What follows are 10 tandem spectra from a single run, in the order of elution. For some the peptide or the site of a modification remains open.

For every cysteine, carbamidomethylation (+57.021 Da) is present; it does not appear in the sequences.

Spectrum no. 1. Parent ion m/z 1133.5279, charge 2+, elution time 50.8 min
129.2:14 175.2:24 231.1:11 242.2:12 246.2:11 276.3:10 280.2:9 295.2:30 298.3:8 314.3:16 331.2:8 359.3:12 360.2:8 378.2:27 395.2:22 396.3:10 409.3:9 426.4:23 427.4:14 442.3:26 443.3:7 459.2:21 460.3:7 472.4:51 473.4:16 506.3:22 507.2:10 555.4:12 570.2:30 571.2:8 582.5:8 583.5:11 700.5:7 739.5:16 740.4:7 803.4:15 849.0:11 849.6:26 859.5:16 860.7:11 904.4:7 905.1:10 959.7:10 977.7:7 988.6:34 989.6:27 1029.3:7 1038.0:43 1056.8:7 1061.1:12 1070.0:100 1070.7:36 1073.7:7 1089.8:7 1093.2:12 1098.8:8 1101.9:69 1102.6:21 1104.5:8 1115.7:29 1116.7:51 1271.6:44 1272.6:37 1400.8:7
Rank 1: M[+31.9898]MM[+15.9949]QPSIKPADEGSAGDIIAR (60%); alternatively MM[+31.9898]M[+15.9949]QPSIKPADEGSAGDIIAR (25%)
The doubt is over which residue is modified.
Ions assigned (top candidate):
472.4	y4
1271.6	y13
1272.6	y13+i
988.6	y10
570.2	b4
295.2	b2
989.6	y10+i
442.3	b3
175.2	y1
473.4	y4+i
859.5	y9
359.3	y3
849.0	y17²⁺
246.2	y2
860.7	y9+i
571.2	b4+i
582.5	b10²⁺
443.3	b3+i
700.5	y14²⁺

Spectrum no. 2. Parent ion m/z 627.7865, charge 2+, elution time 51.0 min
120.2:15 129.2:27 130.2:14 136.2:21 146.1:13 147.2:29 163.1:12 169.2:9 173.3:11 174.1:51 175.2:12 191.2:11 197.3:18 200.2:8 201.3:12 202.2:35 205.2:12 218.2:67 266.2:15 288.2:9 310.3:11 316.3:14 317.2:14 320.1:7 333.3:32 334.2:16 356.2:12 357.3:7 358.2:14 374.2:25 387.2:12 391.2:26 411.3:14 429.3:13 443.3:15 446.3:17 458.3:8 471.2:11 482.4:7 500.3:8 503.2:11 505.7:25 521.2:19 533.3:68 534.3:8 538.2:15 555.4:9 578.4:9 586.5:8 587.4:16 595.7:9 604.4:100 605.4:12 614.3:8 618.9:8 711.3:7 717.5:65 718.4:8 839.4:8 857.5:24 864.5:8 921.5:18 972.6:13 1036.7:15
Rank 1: W[+31.9898]DGM[+15.9949]LASLDAK (90%)
Mods: dioxidation on W1 and oxidation on M4
Bonds covered: 10 of 10
Order not shown by the fragments: none
Ions assigned:
604.4	y6
533.3	y5
218.2	y2
717.5	y7
333.3	y3
147.2	y1
129.2	y1-H2O
391.2	b3
921.5	y9
446.3	y4
587.4	y6-NH3
538.2	b4
1036.7	y10
316.3	y3-NH3 or b2-H2O
429.3	y4-NH3
605.4	y6+i
191.2	a1
718.4	y7+i
200.2	y2-H2O
534.3	y5+i
618.9	p-H2O²⁺
864.5	y8
586.5	y6-H2O

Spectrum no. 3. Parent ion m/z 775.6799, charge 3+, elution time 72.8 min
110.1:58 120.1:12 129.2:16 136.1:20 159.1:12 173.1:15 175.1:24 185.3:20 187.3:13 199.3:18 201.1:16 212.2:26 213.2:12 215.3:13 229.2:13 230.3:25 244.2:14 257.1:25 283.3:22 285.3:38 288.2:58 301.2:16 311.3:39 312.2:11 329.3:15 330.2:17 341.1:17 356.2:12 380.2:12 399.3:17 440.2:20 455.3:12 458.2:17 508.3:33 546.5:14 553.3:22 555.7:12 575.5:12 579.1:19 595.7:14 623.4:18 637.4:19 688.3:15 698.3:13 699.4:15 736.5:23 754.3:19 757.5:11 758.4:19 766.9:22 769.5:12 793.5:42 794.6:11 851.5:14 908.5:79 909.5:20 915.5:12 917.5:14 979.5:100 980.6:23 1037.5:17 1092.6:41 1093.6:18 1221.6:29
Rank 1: HFLNM[+15.9949]VCTHMADLDYGDLR isolated at M+1 (98%)
Mods: oxidation on M5
Bonds covered: 8 of 18
Order not shown by the fragments: H1-F2, L3-M5, C7-H9, A11-D14, Y15-D17
Ions assigned:
288.2	y2
110.1	imm H
285.3	b2
257.1	a2 or b4²⁺
175.1	y1
136.1	imm Y
579.1	b9²⁺
758.4	b6
623.4	y5
1037.5	y9
330.2	b5²⁺
851.5	y7 or b14²⁺
120.1	imm F
769.5	p-H2O³⁺

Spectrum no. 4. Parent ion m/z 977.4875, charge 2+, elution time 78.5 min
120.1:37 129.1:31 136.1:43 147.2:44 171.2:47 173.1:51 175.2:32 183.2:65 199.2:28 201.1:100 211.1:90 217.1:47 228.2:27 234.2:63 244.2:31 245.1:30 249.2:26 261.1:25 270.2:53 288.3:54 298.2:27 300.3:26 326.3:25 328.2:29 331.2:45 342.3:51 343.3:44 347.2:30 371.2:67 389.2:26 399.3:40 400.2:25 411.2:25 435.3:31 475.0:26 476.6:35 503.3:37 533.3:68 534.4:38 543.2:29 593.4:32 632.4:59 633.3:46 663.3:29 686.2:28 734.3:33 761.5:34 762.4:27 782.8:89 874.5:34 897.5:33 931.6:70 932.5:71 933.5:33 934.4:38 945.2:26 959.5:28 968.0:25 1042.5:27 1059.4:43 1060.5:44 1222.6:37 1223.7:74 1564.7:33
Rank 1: AESTPLMYQGLEVGELSK isolated at M+2 (90%); alternatively AESTPLMYQ[+0.9840]GLEVGELSK isolated at M+1 (10%)
Either deamidation, or the instrument picked a heavier isotope.
Mods: none
Bonds covered: 12 of 17
Order not shown by the fragments: A1-E2, P5-M7, Y8-Q9, G14-E15
Ions assigned (top candidate):
201.1	b2
782.8	y14²⁺
931.6	y9
533.3	y5
371.2	b4-H2O
183.2	b2-H2O
234.2	y2
632.4	y6
288.3	b3
270.2	b3-H2O
173.1	a2
1060.5	b10-H2O
147.2	y1
136.1	imm Y
1222.6	y11
761.5	y7
874.5	y8
129.1	y1-H2O
347.2	y3
1042.5	y10-NH3
389.2	b4

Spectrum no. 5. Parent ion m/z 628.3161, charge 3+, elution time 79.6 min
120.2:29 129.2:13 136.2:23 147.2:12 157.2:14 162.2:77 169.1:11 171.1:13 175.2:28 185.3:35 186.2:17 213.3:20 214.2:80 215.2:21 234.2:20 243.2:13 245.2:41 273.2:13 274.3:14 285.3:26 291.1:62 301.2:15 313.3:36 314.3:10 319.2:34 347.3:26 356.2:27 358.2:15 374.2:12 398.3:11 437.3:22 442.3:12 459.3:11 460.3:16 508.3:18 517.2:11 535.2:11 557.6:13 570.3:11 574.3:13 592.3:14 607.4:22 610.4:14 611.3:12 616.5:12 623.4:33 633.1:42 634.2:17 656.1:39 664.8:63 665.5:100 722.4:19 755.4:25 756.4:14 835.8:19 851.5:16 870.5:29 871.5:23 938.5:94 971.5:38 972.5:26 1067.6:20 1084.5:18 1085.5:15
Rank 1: GGVVIEPM[+15.9949]LTDQW[+3.9949]YVR (85%)
Mods: oxidation on M8 and oxidation to kynurenine on W13
Bonds covered: 11 of 15
Order not shown by the fragments: G1-V3, I5-E6, Q12-W13
Ions assigned:
214.2	b3
664.8	y10²⁺
971.5	y7
313.3	b4
870.5	y6
175.2	y1
972.5	y7+i
285.3	a4
755.4	y5
136.2	imm Y
437.3	y3
1067.6	y8-NH3
835.8	y13²⁺
1084.5	y8
1085.5	y8+i
157.2	y1-H2O or b4²⁺
274.3	y2
610.4	y4-NH3
756.4	y5+i
616.5	y9²⁺

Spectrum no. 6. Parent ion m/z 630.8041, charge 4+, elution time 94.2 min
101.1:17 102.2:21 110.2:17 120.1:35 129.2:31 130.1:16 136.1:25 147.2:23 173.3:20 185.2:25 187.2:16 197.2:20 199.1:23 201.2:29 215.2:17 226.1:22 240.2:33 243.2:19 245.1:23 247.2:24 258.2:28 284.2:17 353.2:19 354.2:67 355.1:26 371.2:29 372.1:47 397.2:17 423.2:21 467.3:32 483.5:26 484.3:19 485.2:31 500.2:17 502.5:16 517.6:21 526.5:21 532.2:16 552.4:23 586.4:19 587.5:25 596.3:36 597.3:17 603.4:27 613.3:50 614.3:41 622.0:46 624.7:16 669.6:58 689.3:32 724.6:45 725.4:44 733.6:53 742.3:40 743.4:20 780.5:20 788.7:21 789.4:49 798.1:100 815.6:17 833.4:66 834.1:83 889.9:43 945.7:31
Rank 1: QNQ[+0.9840]LEQLAEQYDELKHEFEK (50%); alternatively QN[+0.9840]QLEQLAEQYDELKHEFEK (30%); alternatively QNQLEQ[+0.9840]LAEQYDELKHEFEK (5%); alternatively Q[+0.9840]NQLEQLAEQYDELKHEFEK (5%)
The doubt is over which residue is modified.
Ions assigned (top candidate):
798.1	y12²⁺ or y19³⁺
833.4	y13²⁺
669.6	y10²⁺
733.6	y11²⁺
372.1	b3
889.9	y14²⁺
742.3	b6
596.3	b5-H2O
120.1	imm F
467.3	b4-H2O
689.3	y5
485.2	b4
136.1	imm Y
147.2	y1
552.4	y4
226.1	b2-NH3
423.2	y3
743.4	b6+i
243.2	b2 or b4²⁺
215.2	a2
101.1	a1
110.2	imm H

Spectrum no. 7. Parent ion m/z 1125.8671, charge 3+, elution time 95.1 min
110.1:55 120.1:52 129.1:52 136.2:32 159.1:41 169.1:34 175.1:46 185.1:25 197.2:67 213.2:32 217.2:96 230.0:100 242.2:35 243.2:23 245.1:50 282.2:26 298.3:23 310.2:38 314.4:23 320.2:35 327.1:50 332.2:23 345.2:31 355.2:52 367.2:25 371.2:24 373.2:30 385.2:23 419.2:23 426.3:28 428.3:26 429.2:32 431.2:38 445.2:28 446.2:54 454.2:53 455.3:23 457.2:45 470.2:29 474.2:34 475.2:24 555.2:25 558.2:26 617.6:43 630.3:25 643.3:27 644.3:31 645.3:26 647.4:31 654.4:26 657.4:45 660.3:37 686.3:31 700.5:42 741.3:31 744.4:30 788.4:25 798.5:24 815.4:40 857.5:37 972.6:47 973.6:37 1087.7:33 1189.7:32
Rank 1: DNPFWQDM[+15.9949]AEQHLPVLFTTDDLNEQVVR isolated at M+2 (90%)
Mods: oxidation on M8
Bonds covered: 12 of 27
Order not shown by the fragments: D1-N2, D7-T19, E24-Q25
Ions assigned:
230.0	b2
110.1	imm H
120.1	imm F
327.1	b3
972.6	y8
175.1	y1
159.1	imm W
660.3	b5
857.5	y7
474.2	b4
1087.7	y9
429.2	y7²⁺
744.4	y6
373.2	y3
643.3	b5-NH3
630.3	y5
788.4	b6

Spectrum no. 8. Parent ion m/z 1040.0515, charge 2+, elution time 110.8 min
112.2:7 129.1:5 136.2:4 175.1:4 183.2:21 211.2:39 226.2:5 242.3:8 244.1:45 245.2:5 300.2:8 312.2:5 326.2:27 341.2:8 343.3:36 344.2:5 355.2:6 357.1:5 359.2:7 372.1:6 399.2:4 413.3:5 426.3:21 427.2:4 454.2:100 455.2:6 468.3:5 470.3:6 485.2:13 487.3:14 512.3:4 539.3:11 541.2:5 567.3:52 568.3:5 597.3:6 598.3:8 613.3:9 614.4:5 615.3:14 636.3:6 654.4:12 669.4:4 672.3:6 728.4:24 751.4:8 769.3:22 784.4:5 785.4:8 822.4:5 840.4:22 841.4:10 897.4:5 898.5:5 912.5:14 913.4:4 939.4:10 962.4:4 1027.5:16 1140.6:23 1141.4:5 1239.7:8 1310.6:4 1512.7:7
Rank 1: [+26.0157]-IADQISDAVLDAILQQDPK (90%)
Mods: an acetaldehyde adduct on the N-terminus
Bonds covered: 16 of 18
Order not shown by the fragments: I1-A2, P18-K19
Ions assigned:
454.2	b4
567.3	b5
244.1	y2
211.2	b2
326.2	b3
728.4	y6
1140.6	y10
769.3	b7
840.4	b8
426.3	a4
183.2	a2
1027.5	y9
615.3	y5
487.3	y4
912.5	y8
654.4	b6
539.3	a5
939.4	b9
841.4	y7
1239.7	y11
598.3	y5-NH3
341.2	y3-H2O
751.4	b7-H2O
359.2	y3
1512.7	y14
112.2	a1
636.3	b6-H2O
455.2	b4+i
597.3	y5-H2O
568.3	b5+i
129.1	y1-H2O
226.2	y2-H2O
1141.4	y10+i
822.4	b8-H2O
913.4	y8+i
1310.6	y12

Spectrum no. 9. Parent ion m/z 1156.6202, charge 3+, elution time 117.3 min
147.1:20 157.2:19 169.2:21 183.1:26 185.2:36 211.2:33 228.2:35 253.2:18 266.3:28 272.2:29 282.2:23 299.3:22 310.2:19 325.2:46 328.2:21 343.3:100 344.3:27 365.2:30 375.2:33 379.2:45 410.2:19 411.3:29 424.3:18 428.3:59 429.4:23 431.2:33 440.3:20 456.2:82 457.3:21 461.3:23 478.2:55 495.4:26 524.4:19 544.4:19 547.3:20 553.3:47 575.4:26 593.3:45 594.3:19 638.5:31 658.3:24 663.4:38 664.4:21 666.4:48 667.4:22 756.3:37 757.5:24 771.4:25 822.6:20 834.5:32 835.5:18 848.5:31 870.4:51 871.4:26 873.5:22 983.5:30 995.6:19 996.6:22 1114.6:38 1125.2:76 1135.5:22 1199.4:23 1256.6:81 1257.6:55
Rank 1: AITGLPLPAPVINAPSVM[+15.9949]INLIGSELNYDW[+31.9898]LK (40%)
Ions assigned:
343.3	b4
456.2	b5
1256.6	y10
478.2	y3
1257.6	y10+i
870.4	y6
666.4	b7
553.3	b6
325.2	b4-H2O
593.3	y4
756.3	y5
185.2	b2
834.5	b9
983.5	y7
575.4	y4-H2O
871.4	y6+i
461.3	y3-NH3
1199.4	y9
1135.5	b23²⁺
667.4	b7+i
457.3	b5+i
147.1	y1
157.2	a2
594.3	y4+i
835.5	b9+i

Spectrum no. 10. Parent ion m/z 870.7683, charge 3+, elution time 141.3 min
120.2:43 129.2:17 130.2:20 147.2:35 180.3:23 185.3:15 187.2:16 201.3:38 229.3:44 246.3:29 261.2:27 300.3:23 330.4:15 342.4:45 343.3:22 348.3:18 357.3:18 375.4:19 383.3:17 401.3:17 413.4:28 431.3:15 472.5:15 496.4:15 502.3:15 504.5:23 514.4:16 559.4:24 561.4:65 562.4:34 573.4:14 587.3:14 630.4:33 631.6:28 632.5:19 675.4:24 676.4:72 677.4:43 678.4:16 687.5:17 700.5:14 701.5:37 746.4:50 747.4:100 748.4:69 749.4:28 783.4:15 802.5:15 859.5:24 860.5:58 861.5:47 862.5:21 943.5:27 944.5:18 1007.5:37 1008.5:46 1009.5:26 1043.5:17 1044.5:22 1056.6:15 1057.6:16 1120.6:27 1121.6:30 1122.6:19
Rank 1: LDIATGETIEFAEVLM[+31.9898]VANGEEVK (85%)
Mods: dioxidation on M16
Bonds covered: 14 of 23
Order not shown by the fragments: L1-D2, G6-E7, T8-E10, F11-V14, M16-V17, A18-N19
Ions assigned:
561.4	y5
746.4	y7
1008.5	y9
342.4	b3
229.3	b2
120.2	imm F
201.3	a2
147.2	y1
1121.6	y10
246.3	y2
413.4	b4
1009.5	y9+i
675.4	y6 or y12²⁺
504.5	y4
130.2	y1-NH3
1122.6	y10+i
375.4	y3
357.3	y3-H2O
129.2	y1-H2O
1043.5	b10
514.4	b5
783.4	b8-H2O
496.4	b5-H2O
700.5	b7

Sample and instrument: Recorded for this sample: organism: Salmonella enterica serovar Typhimurium; material: cells; medium: M9CA medium with glucose. Protein cleavage by trypsin. Spectra were acquired on Orbitrap Fusion Lumos. The fragment scans are low resolution (about ±0.5 m/z).